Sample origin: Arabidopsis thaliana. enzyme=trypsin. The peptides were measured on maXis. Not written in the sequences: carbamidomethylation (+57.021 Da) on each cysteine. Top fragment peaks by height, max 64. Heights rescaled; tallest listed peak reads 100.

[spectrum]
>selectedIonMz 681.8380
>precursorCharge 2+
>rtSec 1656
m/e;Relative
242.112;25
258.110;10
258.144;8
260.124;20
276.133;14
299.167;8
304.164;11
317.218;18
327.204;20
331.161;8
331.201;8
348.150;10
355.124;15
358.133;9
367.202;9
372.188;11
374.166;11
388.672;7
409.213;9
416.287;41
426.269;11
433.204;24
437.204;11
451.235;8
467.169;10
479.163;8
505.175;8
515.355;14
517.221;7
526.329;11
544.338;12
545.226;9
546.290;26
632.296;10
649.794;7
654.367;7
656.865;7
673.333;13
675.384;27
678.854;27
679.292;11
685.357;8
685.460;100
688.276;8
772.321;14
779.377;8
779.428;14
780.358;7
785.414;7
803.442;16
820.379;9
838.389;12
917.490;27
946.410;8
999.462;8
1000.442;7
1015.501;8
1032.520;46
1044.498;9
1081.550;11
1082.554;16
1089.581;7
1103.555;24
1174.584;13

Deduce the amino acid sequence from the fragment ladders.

From precursor m/z 681.8380 and charge 2+, the neutral mass comes to 1361.661 Da.

y series, C-terminal end first, starting from the mass of water plus a proton (19.018):
y 317.218: +298.200 = an unassigned stretch
y 416.287: +99.069 = V
y 544.338: +128.051 = Q
y 675.384: +131.046 = M
y 803.442: +128.058 = Q
y 917.490: +114.048 = N
y 1032.520: +115.030 = D
y 1103.555: +71.035 = A
y 1174.584: +71.029 = A
Gap from the last y ion to MH+: 188.08 = a gap consistent with S + T

Stepping through the b ions from the N-terminus, beginning from a proton (1.007):
b 260.124: +259.117 = a gap consistent with C(+57.02) + V, or K + M, or M + Q
b 331.161: +71.037 = A

These singly charged ions give only part of the sequence: {188.08}AADNQMQV{298.200}.

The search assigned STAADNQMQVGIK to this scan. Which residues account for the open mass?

188.08 = ST (calculated 188.080)
298.200 = GIK (calculated 298.200)
Calculated mass 1361.661 Da; observed 1361.661 Da.

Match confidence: almost certain
Assignments:
ion	m/z
y_9	1032.520
y_4	416.287
y_8	917.490
y_6	675.384
b_3-H2O	242.112
y_10	1103.555
b_3	260.124
y_3	317.218
y_7	803.442
y_11	1174.584
precursor-NH3 2+	673.333
y_5	544.338
int AAD	258.110
int DNQ	358.133
y_9-NH3	1015.501
b_4	331.161